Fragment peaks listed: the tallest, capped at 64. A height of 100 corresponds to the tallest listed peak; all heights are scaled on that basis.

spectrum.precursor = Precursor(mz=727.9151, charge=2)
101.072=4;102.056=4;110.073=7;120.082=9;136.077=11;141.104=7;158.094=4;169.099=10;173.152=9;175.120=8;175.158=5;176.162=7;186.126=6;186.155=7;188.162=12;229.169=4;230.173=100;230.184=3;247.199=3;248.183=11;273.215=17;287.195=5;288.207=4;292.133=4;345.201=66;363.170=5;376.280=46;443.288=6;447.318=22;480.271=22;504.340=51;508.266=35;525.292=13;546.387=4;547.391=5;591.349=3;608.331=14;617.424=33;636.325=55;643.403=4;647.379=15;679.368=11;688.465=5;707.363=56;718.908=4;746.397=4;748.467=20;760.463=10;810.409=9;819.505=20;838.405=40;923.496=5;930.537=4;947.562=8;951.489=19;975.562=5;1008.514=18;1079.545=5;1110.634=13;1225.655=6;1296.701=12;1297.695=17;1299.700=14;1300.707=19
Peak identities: 376.280 is y1 +K[TMT6plex] | 447.318 is y2 +A | 504.340 is y3 +G | 617.424 is y4 +L | 748.467 is y5 +M | 819.505 is y6 +A | 947.562 is y7 +Q | 1110.634 is y8 +Y | 345.201 is b1 +[TMT6plex]-D | 508.266 is b2 +Y | 636.325 is b3 +Q | 707.363 is b4 +A | 838.405 is b5 +M | 951.489 is b6 +L | 1008.514 is b7 +G | 1079.545 is b8 +A | 930.537 is y7-NH3 | 480.271 is a2 | 608.331 is a3 | 679.368 is a4 | 810.409 is a5 | 923.496 is a6 | 718.908 is precursor-H2O²⁺ | 292.133 is int(YQ) | 363.170 is int(YQA) | 101.072 is imm(Q) | 136.077 is imm(Y) | 230.173 is whole tag
Suggested sequence: [TMT6plex]-DYQAMLGAK[TMT6plex]
Match confidence: confident
Modifications: a TMT 6/10/11-plex tag on the N-terminus and a TMT 6/10/11-plex tag on K9
Chemical formula: C59[13C]8H109N13[15N]2O18S
Theoretical neutral mass: 1453.8005 Da
Precursor mass error: +10.4 ppm
Explained intensity: 71%
Protein: Keratin, type II cytoskeletal 1b (Krt77, Q6IFZ6)
Neutral mass: 1453.816 Da

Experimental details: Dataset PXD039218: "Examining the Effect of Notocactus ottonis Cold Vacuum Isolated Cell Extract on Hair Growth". Sample details: organism: Mus musculus; material: skin; treatment: vehicle (propylene glycol, ethanol, water); time: 1 week; fraction: 4. Proteolytic enzyme: trypsin. MS instrument: Q Exactive | fragmentation: HCD.